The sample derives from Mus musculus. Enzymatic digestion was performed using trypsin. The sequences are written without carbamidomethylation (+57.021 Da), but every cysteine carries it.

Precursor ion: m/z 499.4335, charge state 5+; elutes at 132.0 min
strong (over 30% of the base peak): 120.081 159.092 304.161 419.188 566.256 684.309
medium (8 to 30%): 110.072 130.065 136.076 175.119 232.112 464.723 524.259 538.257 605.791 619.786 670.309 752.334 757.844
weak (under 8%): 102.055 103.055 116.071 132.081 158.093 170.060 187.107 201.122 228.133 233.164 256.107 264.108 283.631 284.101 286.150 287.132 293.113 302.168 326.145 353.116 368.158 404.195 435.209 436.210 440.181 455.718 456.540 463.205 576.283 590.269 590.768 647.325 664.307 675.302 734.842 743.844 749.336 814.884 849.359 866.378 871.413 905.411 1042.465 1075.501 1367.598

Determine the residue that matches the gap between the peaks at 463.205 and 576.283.
Gap: 113.078 | Match: leucine or isoleucine (L/I) | Residue mass: 113.084

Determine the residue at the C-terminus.
Arginine, symbol R.

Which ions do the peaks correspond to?
- Imm-F, 120.081
- Imm-W, 159.092
- b12++, 684.309
- y2, 304.161
- y3, 419.188
- y4, 566.256
- b10++, 538.257
- b11++, 619.786
- b13++, 757.844
- b9++, 464.723
- y1, 175.119
- Imm-Y, 136.076
- y5, 752.334
- Imm-H, 110.072
- y6, 866.378
- y5-NH3++, 368.158
- b3, 326.145
- Imm-E, 102.055
- int(YE), 293.113
- b5, 576.283
- b4, 463.205
- b8++, 436.210
- b6, 647.325
- int(LN), 228.133
- b12-H2O++, 675.302
- b10, 1075.501
- y2-H2O, 286.150
- int(FYE), 440.181
- y2-NH3, 287.132
- a4, 435.209
- y1-NH3, 158.093
- y4++, 283.631
- y6-NH3, 849.359
- b12, 1367.598
- b8, 871.413
- b12+++, 456.540
- b9-H2O++, 455.718

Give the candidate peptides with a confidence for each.
  STHHLASHGFYEFLNWFDER (0.99)